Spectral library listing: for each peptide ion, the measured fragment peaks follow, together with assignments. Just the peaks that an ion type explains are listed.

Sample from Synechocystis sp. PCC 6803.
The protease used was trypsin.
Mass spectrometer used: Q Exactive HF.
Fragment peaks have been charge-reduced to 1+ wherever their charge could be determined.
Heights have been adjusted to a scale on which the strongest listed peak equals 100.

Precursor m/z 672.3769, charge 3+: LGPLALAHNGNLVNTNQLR
BEGIN PEAKS
(110.072, 6) (imm. H)
(143.118, 4) (a2)
(175.119, 11) (y1)
(268.165, 9) (b3)
(288.202, 4) (y2)
(322.187, 5) (internal LAH)
(416.261, 5) (y3)
(424.290, 4) (a5)
(452.287, 4) (b5)
(529.791, 4) (b11 2+)
(530.304, 9) (y4)
(586.331, 4) (b12 2+)
(631.351, 17) (y5)
(690.359, 6) (y12 2+)
(728.367, 7) (y6-NH3)
(745.395, 100) (y6)
(782.419, 4) (y14 2+)
(809.427, 8) (y15-NH3 2+)
(827.435, 5) (y7-NH3)
(844.462, 37) (y7)
(1058.572, 11) (b11)
(1171.657, 6) (b12)
(1242.654, 9) (y11)
(1634.869, 10) (y15)
(1902.026, 7) (y18)
END PEAKS
Est. probability: 99%

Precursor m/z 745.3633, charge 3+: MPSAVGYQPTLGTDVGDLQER
BEGIN PEAKS
(101.071, 15) (imm. Q)
(104.053, 8) (imm. M)
(136.076, 22) (imm. Y)
(171.113, 19) (internal AV)
(175.119, 17) (y1)
(181.097, 34) (internal PT-H2O)
(185.092, 3) (internal PS)
(193.097, 3) (internal GY-CO)
(199.108, 11) (internal PT)
(201.106, 3) (a2)
(217.082, 3) (internal TD)
(221.092, 4) (internal GY)
(238.119, 3) (internal PSA-H2O)
(256.092, 6) (internal GTD-H2O)
(256.129, 8) (internal PSA)
(274.103, 4) (internal GTD)
(292.129, 3) (internal YQ)
(304.161, 5) (y2)
(316.132, 7) (b3)
(349.151, 6) (internal GYQ)
(355.197, 11) (internal PSAV)
(369.213, 4) (internal PTLG)
(387.169, 8) (b4)
(387.187, 3) (internal LGTD)
(432.220, 9) (y3)
(448.216, 3) (internal VGYQ)
(458.243, 3) (a5)
(486.238, 8) (b5)
(543.259, 16) (b6)
(545.303, 37) (y4)
(575.282, 9) (internal PSAVGY)
(642.323, 3) (y5-H2O)
(660.332, 14) (y5)
(706.321, 20) (b7)
(717.353, 100) (y6)
(816.374, 4) (b8-H2O)
(816.420, 51) (y7)
(834.381, 69) (b8)
(1014.471, 23) (b10-H2O)
(1032.490, 25) (b10)
(1071.504, 23) (y10-H2O)
(1089.516, 73) (y10)
(1382.687, 10) (y13-H2O)
(1400.697, 6) (y13)
END PEAKS
Est. probability: 99%